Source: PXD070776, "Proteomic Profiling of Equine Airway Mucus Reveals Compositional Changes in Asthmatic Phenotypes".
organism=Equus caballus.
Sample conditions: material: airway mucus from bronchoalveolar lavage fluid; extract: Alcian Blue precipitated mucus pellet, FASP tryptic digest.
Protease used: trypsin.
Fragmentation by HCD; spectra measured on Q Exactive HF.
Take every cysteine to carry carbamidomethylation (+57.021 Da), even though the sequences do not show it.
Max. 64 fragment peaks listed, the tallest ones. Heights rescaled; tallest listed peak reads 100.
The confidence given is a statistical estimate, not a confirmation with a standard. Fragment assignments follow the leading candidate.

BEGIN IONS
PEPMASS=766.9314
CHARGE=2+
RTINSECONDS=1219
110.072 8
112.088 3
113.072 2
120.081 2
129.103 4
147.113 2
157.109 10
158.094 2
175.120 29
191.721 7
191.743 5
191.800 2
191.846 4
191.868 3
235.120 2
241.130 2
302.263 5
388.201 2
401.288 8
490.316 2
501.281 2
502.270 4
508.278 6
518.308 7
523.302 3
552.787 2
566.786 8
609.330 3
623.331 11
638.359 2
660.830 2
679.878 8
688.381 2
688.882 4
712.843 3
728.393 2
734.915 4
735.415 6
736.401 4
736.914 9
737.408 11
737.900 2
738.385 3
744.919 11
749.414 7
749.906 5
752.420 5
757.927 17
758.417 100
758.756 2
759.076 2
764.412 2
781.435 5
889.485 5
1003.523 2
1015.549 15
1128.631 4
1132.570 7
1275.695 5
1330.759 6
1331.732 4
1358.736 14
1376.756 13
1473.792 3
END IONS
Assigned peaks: 175.120 = y1 | 401.288 = y3 | 781.435 = y6 | 1015.549 = y8 | 508.278 = y8^2+ | 1128.631 = y9 | 1275.695 = y10 | 638.359 = y10^2+ | 1376.756 = y11 | 688.882 = y11^2+ | 518.308 = b4 | 752.420 = b6 | 889.485 = b7 | 1003.523 = b8 | 502.270 = b8^2+ | 1132.570 = b9 | 566.786 = b9^2+ | 623.331 = b10^2+ | 1358.736 = b11 | 679.878 = b11^2+ | 157.109 = y1-H2O | 158.094 = y1-NH3 | 764.412 = y6-NH3 | 241.130 = b2-NH3 | 388.201 = b3-NH3 | 501.281 = b4-NH3 | 490.316 = a4 | 757.927 = precursor-H2O^2+ | 758.417 = precursor-NH3^2+ | 235.120 = int. PH | 110.072 = imm(H) | 112.088 = imm(R-NH3) | 120.081 = imm(F)
ID: RTFLPHHNELLR [confident]
Modifications: none
Monoisotopic mass: 1531.8372 Da
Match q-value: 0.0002
Order not shown by the fragments: P5-H6